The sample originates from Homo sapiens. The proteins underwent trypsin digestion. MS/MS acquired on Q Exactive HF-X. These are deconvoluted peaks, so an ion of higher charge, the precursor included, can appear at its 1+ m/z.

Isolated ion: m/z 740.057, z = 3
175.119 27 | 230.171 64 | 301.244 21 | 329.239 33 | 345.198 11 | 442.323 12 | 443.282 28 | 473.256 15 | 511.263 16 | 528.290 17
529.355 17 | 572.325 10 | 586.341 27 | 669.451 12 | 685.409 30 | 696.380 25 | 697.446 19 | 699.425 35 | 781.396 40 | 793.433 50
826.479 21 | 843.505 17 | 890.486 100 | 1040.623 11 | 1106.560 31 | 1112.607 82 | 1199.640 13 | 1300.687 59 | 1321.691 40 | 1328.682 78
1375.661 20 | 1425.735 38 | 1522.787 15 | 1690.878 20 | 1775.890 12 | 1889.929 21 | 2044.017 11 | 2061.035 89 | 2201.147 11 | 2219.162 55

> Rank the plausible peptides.
[TMT6plex]-VNPFRPGDSEPPPAPGAQR, probability 99%

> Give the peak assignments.
y1 at 175.119 | tag ion at 230.171 | a1 at 301.244 | b1 at 329.239 | b2 at 443.282 | y5-NH3 at 511.263 | y5 at 528.290 | y7 at 696.380 | y8 at 793.433 | b5-NH3 at 826.479 | b5 at 843.505 | y9 at 890.486 | y11 at 1106.560 | b8 at 1112.607 | b9 at 1199.640 | a10 at 1300.687 | b10 at 1328.682 | y14 at 1375.661 | b11 at 1425.735 | b12 at 1522.787 | b14 at 1690.878 | y17 at 1775.890 | y18 at 1889.929

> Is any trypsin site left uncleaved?
No missed cleavages.

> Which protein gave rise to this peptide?
Zyxin (ZYX, Q15942), residues 36 to 54.